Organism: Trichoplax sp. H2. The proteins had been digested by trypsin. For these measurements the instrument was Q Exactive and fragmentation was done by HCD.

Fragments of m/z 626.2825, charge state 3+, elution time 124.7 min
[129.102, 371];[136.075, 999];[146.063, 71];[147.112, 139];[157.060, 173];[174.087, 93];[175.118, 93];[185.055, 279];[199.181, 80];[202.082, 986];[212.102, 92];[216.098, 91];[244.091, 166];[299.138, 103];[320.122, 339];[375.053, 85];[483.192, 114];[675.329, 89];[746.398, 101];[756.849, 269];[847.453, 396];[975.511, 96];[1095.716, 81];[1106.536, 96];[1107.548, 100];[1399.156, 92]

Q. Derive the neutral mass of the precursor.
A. 1875.826 Da, where the mass equals 3 times (m/z − 1.00728).

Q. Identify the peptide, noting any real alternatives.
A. SNYYNEMQTAEEAAKK
Reliability: very strong, 99%

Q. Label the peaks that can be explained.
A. y1 at 147.112; y7 at 746.398; y8 at 847.453; y9 at 975.511; y10 at 1106.536; y12(2+) at 675.329; y13(2+) at 756.849; b2 at 202.082; y1-18 at 129.102; b2-17 at 185.055; a2 at 174.087; int(NE-28) at 216.098; int(NE) at 244.091; imm Y at 136.075; y10+i at 1107.548

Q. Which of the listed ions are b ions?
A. b2.

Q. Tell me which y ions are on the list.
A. y1, y7, y8, y9, y10, y12 and y13.

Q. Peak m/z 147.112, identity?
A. The ion observed at m/z 147.112 is y1. It represents the last residue (K), charge 1+.

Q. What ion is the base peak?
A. mz=136.075; ion=imm Y; description=the immonium ion of tyrosine